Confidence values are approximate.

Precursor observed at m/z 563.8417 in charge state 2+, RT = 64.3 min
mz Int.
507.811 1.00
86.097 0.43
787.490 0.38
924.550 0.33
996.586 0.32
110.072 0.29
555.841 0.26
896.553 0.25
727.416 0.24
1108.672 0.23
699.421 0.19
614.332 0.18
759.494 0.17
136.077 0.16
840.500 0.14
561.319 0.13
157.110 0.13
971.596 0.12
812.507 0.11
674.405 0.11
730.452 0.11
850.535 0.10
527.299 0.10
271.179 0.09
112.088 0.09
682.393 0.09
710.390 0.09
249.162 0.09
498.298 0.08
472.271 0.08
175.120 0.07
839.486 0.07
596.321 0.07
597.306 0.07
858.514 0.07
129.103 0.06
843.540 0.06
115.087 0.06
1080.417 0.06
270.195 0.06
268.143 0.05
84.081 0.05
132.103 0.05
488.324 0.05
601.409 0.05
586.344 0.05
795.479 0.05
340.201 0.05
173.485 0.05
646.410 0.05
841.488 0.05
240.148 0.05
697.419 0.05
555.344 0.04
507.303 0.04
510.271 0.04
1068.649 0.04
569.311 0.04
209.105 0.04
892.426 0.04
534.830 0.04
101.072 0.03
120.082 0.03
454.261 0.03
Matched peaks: 132.103 -> y1 +L, 340.201 -> y3 +HA, 850.535 -> y7, 561.319 -> b4, 674.405 -> b5 +L, 787.490 -> b6 +L, 924.550 -> b7 +H, 498.298 -> b8++ +A, 454.261 -> b7-NH3++, 249.162 -> a2, 646.410 -> a5, 759.494 -> a6, 896.553 -> a7, 86.097 -> Imm-L/I, 101.072 -> Imm-Q, 110.072 -> Imm-H, 112.088 -> Imm-R-NH3, 136.077 -> Imm-Y
Candidate: YIQRLLHAL
Chance of being right: 98%
Molecular formula: C53H87N15O12 | Monoisotopic mass: 1125.6659 Da | Precursor error: +2.6 ppm | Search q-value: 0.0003 | Protein match: Transportin-3 (TNPO3, Q9Y5L0) | Protein positions: 368-376 | Protein's organism: Homo sapiens
Likely co-fragmented peptide: RQLESLIRL, 2+, precursor 564.35. Ions: 527.299 -> b4, 601.409 -> y5, 614.332 -> b5, 727.416 -> b6, 730.452 -> y6, 840.500 -> b7, 843.540 -> y7, 971.596 -> y8

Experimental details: Biological source: Homo sapiens. Recorded for this sample: run type: fraction series; strain: SK-N-MC expressing HLA-A*02:01; material: cells; health: Ewing sarcoma; treatment: untreated; extract: HLA class I peptides (bb7.2 immunoprecipitation); fraction: 7. Undigested sample; no protease applied. Mass spectrometer used: Orbitrap Fusion.